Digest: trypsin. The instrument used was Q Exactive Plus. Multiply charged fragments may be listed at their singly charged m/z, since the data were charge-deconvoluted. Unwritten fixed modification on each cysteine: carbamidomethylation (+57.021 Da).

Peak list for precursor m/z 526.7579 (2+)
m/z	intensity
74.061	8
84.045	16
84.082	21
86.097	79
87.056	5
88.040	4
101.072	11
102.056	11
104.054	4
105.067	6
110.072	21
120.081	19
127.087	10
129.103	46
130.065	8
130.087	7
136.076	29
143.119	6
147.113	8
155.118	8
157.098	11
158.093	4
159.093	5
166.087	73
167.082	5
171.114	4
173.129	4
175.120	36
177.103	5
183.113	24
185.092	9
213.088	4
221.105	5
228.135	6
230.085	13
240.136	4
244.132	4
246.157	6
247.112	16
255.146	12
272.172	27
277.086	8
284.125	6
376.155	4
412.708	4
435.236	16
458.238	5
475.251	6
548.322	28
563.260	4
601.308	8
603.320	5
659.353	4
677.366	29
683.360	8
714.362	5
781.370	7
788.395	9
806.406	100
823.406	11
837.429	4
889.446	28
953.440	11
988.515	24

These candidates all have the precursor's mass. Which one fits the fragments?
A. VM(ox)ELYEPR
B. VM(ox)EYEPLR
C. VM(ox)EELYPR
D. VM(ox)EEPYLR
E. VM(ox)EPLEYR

C, namely VM(ox)EELYPR. Matching the b and y ions to the spectrum gives 7 for A, 6 for B, 9 for C, 7 for D and 6 for E.

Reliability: 99%
Peak labels:
y6+ 806.406
immonium L/I 86.097
y1+ 175.120
immonium Y 136.076
y5+ 677.366
y4+ 548.322
y7-CH4SO+ 889.446
y2+ 272.172
b2-CH4SO+ 183.113
y3+ 435.236
immonium E-H2O 84.045
b2+ 247.112
y2-NH3+ 255.146
immonium E 102.056
y7+ 953.440
y6-H2O+ 788.395
M(ox)E internal 277.086
b3+ 376.155
y1-NH3+ 158.093
immonium M 104.054
y5-H2O+ 659.353